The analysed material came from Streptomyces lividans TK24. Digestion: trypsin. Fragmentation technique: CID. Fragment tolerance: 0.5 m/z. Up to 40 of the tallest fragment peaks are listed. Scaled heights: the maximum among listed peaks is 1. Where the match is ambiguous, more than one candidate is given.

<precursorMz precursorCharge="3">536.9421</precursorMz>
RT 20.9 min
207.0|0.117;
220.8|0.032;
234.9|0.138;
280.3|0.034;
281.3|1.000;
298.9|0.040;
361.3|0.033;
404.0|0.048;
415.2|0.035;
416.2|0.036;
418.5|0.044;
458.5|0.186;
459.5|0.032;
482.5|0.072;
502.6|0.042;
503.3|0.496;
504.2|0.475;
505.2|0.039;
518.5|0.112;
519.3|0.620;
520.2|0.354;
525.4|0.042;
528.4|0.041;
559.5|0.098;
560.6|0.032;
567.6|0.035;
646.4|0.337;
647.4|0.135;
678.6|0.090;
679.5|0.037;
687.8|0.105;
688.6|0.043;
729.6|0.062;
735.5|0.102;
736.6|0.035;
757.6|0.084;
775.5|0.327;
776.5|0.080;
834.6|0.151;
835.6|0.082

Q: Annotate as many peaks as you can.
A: y(3) +TIK at 361.3, y(4) +P at 458.5, y(5) +T at 559.5, y(5)(2+) at 280.3, y(6) +S at 646.4, y(7) +E at 775.5, y(13)(2+) at 687.8, b(6) at 678.6, b(7) +G at 735.5, b(8) +V at 834.6, b(9)(2+) +E at 482.5, y(7)-18 at 757.6, y(4) iso1 at 459.5, y(5) iso1 at 560.6, y(6) iso1 at 647.4, b(6) iso1 at 679.5, b(7) iso1 at 736.6, y(7) iso1 at 776.5, b(8) iso1 at 835.6

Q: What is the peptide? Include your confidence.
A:
#1 SFDKAEGVESTPTIK (prob. 0.99)

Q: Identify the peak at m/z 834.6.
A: Ion b(8) is the peak at m/z 834.6: the first 8 residues (SFDKAEGV), charge 1+.

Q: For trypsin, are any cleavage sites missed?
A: 1 missed: after K4.

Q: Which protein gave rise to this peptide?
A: Thioredoxin-like fold domain-containing protein (SLIV_27370, A0ABM5R7T8), residues 226 to 240.